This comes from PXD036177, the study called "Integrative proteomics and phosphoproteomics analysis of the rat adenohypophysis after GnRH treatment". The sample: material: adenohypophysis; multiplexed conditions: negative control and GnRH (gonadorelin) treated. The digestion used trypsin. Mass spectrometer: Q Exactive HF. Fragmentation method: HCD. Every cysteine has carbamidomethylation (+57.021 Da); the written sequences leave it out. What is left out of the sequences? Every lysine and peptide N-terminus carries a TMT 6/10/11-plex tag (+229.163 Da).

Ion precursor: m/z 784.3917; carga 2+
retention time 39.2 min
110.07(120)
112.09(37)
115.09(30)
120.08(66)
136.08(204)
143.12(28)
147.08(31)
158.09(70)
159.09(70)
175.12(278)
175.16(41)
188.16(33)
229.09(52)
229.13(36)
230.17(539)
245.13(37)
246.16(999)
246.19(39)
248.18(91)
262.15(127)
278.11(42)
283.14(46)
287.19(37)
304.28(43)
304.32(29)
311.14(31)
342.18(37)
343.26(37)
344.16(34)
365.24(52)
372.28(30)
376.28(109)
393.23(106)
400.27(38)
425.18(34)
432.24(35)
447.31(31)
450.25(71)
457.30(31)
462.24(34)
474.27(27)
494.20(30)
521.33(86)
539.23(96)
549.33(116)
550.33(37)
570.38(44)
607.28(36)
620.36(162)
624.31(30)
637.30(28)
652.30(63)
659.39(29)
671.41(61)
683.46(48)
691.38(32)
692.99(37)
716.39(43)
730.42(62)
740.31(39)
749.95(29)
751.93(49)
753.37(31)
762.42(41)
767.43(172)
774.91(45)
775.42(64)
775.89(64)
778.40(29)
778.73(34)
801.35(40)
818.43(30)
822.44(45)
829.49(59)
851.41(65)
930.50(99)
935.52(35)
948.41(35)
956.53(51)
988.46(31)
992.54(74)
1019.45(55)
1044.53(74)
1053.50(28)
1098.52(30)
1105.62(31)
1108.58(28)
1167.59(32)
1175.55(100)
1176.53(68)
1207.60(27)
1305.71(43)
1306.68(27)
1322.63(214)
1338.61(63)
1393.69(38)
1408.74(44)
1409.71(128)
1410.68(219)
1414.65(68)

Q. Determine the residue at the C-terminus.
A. Arginine, R.

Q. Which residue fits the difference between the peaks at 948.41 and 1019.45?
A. The gap is 71.04, which matches alanine (A), residue mass 71.04.

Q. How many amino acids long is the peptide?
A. The peptide is 11 residues long.

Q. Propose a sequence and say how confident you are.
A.
1. YGVAFYNYDAR: very strong, 99%

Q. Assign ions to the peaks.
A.
112.09 R-NH3 immonium
120.08 F immonium
136.08 Y immonium
158.09 y1-NH3
175.12 y1
229.13 y2-NH3
230.17 cleaved tag
246.16 y2
278.11 int. YN
311.14 y5-NH3^2
344.16 y3-NH3
365.24 a1
393.23 b1
425.18 int. FYN
432.24 b2-H2O
450.25 b2
521.33 a3
549.33 b3
620.36 b4
767.43 b5
775.89 precursor-NH3^2
801.35 y6
930.50 b6
948.41 y7
1019.45 y8
1044.53 b7
1175.55 y10
1207.60 b8
1322.63 b9
1393.69 b10

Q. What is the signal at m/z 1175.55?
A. The peak at m/z 1175.55 is the ion y10, which here means the last 10 residues (GVAFYNYDAR), charge 1+.

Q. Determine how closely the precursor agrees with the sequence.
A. Taking 784.3908 as the calculated m/z, the error equals +1.2 ppm.

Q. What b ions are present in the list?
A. b1, b2, b3, b4, b5, b6, b7, b8, b9 and b10.